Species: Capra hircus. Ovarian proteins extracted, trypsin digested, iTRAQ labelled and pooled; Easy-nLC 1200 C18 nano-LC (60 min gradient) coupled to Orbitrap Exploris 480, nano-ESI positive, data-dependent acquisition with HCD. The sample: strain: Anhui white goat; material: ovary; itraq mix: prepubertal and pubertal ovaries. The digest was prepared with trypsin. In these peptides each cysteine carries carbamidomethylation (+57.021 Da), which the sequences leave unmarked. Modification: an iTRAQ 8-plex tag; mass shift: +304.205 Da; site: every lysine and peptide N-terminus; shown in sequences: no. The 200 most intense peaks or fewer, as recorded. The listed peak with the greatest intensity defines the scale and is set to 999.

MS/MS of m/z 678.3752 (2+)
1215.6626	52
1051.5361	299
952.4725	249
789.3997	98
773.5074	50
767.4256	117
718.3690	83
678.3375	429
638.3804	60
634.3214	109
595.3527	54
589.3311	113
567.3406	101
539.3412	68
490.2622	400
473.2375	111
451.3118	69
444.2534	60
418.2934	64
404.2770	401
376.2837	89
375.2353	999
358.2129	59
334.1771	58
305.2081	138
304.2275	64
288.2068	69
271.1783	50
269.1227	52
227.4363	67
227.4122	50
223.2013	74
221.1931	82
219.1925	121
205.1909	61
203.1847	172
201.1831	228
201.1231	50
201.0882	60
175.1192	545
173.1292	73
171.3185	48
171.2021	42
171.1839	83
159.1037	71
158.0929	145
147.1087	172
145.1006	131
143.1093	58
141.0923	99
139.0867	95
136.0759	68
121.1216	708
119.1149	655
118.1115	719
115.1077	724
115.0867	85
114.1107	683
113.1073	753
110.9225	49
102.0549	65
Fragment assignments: y3 (375.2353) | tag reporter (113.1073) | tag reporter (115.1077) | tag reporter (118.1115) | tag reporter (121.1216) | tag reporter (114.1107) | tag reporter (119.1149) | y1 (175.1192) | b1 (404.2770) | y4 (490.2622) | b7-NH3 (1051.5361) | y8 (952.4725) | y1-NH3 (158.0929) | b4 (767.4256) | y5 (589.3311) | y4-NH3 (473.2375) | b2 (567.3406) | y7 (789.3997) | a1 (376.2837) | y6 (718.3690) | internal-SL-CO (173.1292) | y2 (288.2068) | Y immonium (136.0759) | E immonium (102.0549) | b3 (638.3804) | internal-AE (201.0882) | y3-NH3 (358.2129) | y2-NH3 (271.1783) | internal-SL (201.1231)
Top hit: VYAEVN[Deamidated]SLR, probability 99%
PTMs: deamidation on N6
Molecular formula: C53[13C]7H98N15[15N]O19
Error: -3.0 ppm
Intensity explained: 74%
Protein: Casein kinase II subunit alpha (CSNK2A2, A0A452FFM4)
Protein's organism: Capra hircus